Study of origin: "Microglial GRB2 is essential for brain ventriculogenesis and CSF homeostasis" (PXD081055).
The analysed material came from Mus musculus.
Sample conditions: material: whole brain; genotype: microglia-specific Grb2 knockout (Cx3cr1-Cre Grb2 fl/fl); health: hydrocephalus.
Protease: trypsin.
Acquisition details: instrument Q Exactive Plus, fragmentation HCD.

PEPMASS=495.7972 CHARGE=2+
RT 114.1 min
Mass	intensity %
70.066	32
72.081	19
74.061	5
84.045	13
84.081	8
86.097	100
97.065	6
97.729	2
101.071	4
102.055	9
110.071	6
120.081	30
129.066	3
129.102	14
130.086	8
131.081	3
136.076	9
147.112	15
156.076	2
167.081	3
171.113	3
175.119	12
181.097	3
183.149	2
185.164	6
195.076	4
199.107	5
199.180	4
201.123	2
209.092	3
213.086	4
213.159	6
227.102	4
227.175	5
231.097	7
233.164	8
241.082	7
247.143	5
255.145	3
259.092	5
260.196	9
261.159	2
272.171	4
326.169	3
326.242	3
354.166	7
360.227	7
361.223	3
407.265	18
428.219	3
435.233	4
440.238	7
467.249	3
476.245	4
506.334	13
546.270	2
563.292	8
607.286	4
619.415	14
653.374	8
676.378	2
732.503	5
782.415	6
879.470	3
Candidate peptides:
#1 EEILVFIK (99%)
Monoisotopic mass: 989.5797 Da
Precursor error: +0.1 ppm
Protein match: Geranylgeranyl transferase type-2 subunit beta (Rabggtb, P53612)
Observed mass: 989.580 Da
Fragment matches:
72.081,imm V
84.045,imm E-H2O
84.081,imm K-NH3
86.097,imm L/I
102.055,a1
120.081,imm F
129.102,y1-H2O
130.086,y1-NH3
147.112,y1
185.164,int. LV-CO
199.180,int. IL-CO
213.159,int. LV
227.175,int. IL
231.097,a2
233.164,int. FI-CO
241.082,b2-H2O
247.143,int. VF
259.092,b2
260.196,y2
261.159,int. FI
326.242,int. ILV
354.166,b3-H2O
360.227,int. LVF
407.265,y3
467.249,b4-H2O
506.334,y4
619.415,y5
732.503,y6